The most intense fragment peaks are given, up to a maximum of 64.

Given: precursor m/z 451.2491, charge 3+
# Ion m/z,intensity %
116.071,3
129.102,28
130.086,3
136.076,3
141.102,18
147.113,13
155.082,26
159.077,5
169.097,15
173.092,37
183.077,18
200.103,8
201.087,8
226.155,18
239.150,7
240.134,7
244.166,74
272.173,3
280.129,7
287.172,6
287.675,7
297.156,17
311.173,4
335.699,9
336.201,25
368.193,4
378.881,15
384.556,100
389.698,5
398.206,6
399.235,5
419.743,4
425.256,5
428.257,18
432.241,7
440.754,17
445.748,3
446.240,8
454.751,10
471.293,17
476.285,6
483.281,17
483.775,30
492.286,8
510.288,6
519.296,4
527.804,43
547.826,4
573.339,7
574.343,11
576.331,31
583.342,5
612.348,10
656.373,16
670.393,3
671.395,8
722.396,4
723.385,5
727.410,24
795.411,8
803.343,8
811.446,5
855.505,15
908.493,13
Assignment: EAPAQKAGQGGLPK (confidence 99%)
Modified residues: none
Error: -0.1 ppm
Matched intensity: 66%
Backbone bonds with an ion: 9 of 13
Residues whose order the peaks leave open: E1-A2, G8-Q9, G10-L12
Explained peaks:
y1 +K	147.113
y2 +P	244.166
y5 +GGL	471.293
y7 +GQ	656.373
y8 +A	727.410
y9 +K	855.505
y9++	428.257
y10++ +Q	492.286
y11++ +A	527.804
y12++ +P	576.331
y12+++	384.556
b2 +EA	201.087
y1-H2O	129.102
y1-NH3	130.086
y2-H2O	226.155
y9-NH3++	419.743
y10-NH3++	483.775
y11-NH3++	519.296
b2-H2O	183.077
b3-H2O	280.129
b8-H2O++	368.193
a2	173.092
int. AP-CO	141.102
int. AP	169.097
int. AQ	200.103
int. APA	240.134
int. PAQ	297.156
int. AQKA	399.235

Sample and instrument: The fragments were produced by HCD. Sample: chemically synthesised peptides.